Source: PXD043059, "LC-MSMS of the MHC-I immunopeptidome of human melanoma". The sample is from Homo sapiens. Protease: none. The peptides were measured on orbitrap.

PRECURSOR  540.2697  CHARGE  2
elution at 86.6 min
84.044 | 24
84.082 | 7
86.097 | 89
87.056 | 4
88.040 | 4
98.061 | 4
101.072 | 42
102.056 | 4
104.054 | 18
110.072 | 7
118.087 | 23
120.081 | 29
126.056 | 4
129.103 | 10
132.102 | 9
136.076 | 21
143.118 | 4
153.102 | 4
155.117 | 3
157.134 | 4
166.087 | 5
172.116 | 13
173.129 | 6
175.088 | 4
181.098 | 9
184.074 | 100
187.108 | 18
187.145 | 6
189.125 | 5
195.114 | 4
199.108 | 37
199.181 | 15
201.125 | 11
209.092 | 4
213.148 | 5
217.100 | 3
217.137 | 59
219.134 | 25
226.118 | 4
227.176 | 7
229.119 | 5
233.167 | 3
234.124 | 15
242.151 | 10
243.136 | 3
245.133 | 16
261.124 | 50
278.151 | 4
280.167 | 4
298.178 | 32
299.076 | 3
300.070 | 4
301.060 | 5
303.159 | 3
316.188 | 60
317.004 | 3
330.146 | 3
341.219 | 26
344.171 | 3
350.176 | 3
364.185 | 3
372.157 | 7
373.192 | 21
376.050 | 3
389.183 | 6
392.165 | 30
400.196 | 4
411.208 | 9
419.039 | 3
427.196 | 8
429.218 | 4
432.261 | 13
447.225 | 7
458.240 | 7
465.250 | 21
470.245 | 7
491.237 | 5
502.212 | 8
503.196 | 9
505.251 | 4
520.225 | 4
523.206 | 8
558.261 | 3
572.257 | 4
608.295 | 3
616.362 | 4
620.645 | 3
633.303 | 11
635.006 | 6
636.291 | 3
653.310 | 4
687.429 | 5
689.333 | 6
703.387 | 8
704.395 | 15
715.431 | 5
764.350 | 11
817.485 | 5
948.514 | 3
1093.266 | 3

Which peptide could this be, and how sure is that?
1. MLQPYMPTV [high, 99%]

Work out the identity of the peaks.
ion	m/z
imm(Q-NH3)	84.044
imm(L/I)	86.097
imm(Q)	101.072
imm(M)	104.054
y1	118.087
imm(Y)	136.076
y2-H2O	201.125
a2	217.137
y2	219.134
b2	245.133
y3-H2O	298.178
y3	316.188
b3	373.192
internal QPY	389.183
internal PYM	392.165
y4-H2O	429.218
y4	447.225
b4	470.245
internal QPYM	520.225
b5	633.303
y6-H2O	689.333
b6	764.350

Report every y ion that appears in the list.
y1, y2, y3 and y4.

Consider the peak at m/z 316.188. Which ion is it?
m/z 316.188, ion y3, the last 3 residues (PTV), charge 1+.

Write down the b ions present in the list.
b2, b3, b4, b5 and b6.